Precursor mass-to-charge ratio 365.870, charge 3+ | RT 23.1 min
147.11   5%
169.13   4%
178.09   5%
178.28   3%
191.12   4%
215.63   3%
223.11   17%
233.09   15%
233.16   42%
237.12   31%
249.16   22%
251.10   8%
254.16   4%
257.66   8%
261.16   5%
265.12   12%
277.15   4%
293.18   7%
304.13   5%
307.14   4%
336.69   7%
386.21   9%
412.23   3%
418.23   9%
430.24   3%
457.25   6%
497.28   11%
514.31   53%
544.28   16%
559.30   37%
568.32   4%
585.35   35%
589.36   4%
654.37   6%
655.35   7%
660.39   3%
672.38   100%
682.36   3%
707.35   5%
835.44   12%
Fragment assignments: 147.11: y1 +K, 514.31: y4 +PRN, 257.66: y4^2, 585.35: y5 +A, 293.18: y5^2, 672.38: y6 +S, 336.69: y6^2, 261.16: b2 +FL, 835.44: b7, 418.23: b7^2, 497.28: y4-17, 568.32: y5-17, 654.37: y6-18, 655.35: y6-17, 233.16: a2, 223.11: int(YS-28), 233.09: int(YS-18), 249.16: int(LY-28), 251.10: int(YS), 254.16: int(PR), 277.15: int(LY), 412.23: int(SAPR)
Putative IDs:
  FLYSAPRNK [0.99]
Modified residues: none
Theoretical neutral mass: 1094.5873 Da
Explained intensity: 71%
Bond coverage: 6 of 8
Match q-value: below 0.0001
Neutral mass: 1094.588 Da
Residues the ladder does not order: F1-L2, P6-R7

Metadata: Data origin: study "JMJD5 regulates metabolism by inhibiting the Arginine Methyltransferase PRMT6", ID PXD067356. The study covers Homo sapiens and Mus musculus. Proteolytic enzyme: trypsin. The measurements used Orbitrap Fusion Lumos as the mass spectrometer and HCD for fragmentation.